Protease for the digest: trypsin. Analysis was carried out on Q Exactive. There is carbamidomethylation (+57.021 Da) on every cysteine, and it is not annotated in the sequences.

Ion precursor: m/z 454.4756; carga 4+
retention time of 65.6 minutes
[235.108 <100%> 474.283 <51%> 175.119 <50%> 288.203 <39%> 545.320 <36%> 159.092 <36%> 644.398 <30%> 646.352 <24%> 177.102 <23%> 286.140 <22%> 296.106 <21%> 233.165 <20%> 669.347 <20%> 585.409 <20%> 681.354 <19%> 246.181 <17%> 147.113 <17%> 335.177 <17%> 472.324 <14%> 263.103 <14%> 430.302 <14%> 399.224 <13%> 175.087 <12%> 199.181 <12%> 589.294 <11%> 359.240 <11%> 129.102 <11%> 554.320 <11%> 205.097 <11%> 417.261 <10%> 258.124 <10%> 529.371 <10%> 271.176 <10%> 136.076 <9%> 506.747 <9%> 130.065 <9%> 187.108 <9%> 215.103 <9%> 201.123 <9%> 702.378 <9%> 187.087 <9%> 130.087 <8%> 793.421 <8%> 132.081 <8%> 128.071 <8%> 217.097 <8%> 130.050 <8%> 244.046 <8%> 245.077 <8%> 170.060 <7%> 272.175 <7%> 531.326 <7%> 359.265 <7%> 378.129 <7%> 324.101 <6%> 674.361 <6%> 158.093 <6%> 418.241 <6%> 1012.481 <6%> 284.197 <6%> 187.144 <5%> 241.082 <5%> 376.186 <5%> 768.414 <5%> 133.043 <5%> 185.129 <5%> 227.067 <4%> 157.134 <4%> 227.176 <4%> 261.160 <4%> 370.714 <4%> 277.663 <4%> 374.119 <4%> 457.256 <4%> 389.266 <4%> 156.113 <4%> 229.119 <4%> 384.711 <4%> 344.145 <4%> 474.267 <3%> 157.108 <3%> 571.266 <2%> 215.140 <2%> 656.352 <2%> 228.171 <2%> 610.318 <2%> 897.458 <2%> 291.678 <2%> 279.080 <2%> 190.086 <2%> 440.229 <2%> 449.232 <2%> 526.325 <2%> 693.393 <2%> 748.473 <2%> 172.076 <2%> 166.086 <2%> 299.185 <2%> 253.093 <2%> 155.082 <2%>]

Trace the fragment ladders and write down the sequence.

The 4+ precursor ion, m/z 454.4756, has neutral mass 1813.873 Da.

y fragments, read from the C-terminus, starting with one water and one proton (19.018):
y1 175.119: +156.101 = R
y2 288.203: +113.084 = L/I
y3 474.283: +186.080 = W
y4 545.320: +71.037 = A
y5 674.361: +129.041 = E
MH+ exceeds the last y ion by 1140.52, corresponding to a gap, left open

b series from the N-terminal end, starting value H+ (1.007):
b? 417.261: +416.254 = a gap, left open
b? 554.320: +137.059 = H
b? 669.347: +115.027 = D
b? 768.414: +99.067 = V
b? 897.458: +129.044 = E
b? 1012.481: +115.023 = D

The complement of y 674.361 lies 129.05 from b 1012.481: E

Partial sequence: <416.254>HDVEDEEAWLR. Read L as L or I.

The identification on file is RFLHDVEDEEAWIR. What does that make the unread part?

- RFL: calculated 416.254, observed 416.254
Calculated mass 1813.875 Da; observed 1813.873 Da.

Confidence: confident, 99%
Assignments:
* 157.108 = y1-H2O
* 158.093 = y1-NH3
* 159.092 = immonium W
* 175.119 = y1
* 271.176 = y2-NH3
* 277.663 = b4^2+
* 288.203 = y2
* 335.177 = b5^2+
* 344.145 = internal DVE
* 374.119 = internal EDE
* 384.711 = b6^2+
* 389.266 = a3
* 417.261 = b3
* 440.229 = b7-H2O^2+
* 449.232 = b7^2+
* 457.256 = y3-NH3
* 474.283 = y3
* 506.747 = b8^2+
* 526.325 = a4
* 545.320 = y4
* 554.320 = b4
* 571.266 = b9^2+
* 656.352 = y5-H2O
* 669.347 = b5
* 674.361 = y5
* 768.414 = b6
* 897.458 = b7
* 1012.481 = b8